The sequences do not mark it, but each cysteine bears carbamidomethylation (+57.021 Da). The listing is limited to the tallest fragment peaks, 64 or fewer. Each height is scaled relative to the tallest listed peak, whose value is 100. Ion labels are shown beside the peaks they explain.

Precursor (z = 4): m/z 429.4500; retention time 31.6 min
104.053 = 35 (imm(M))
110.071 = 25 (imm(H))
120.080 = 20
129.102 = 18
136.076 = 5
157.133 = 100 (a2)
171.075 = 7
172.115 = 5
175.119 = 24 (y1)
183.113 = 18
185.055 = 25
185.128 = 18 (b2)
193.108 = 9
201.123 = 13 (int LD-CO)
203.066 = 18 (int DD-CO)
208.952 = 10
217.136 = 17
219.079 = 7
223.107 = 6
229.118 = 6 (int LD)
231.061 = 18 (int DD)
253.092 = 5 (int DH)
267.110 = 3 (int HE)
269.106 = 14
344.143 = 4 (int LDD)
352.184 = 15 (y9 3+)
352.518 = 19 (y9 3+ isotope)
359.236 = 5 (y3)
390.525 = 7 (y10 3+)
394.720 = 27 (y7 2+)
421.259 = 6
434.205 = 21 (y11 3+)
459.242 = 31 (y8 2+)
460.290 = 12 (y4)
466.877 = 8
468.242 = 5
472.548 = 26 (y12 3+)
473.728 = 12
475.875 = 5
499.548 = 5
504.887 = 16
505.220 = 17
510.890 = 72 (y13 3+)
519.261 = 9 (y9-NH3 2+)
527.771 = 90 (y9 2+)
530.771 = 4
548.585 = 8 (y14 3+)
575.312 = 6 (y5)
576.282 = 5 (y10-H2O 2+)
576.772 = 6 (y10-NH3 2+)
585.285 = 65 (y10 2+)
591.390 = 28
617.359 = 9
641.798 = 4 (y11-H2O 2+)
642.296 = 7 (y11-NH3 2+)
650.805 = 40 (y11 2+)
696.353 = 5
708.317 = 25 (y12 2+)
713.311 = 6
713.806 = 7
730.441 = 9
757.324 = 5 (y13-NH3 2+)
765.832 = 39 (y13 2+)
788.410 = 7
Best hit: ALDDMDHEGRDTLAR
Estimated confidence: high, 99%
Mods: none
Molecular formula: C68H111N23O27S
Calculated mass: 1713.7740 Da
Mass error: -1.8 ppm
Share of listed intensity explained: 72%
Bonds covered: 12 of 14
Precursor neutral mass: 1713.771 Da
Order not fixed by the main ion series: G9-R10, L13-A14

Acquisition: Material from Homo sapiens was analysed. Proteins were digested with trypsin. The method of fragmentation was HCD.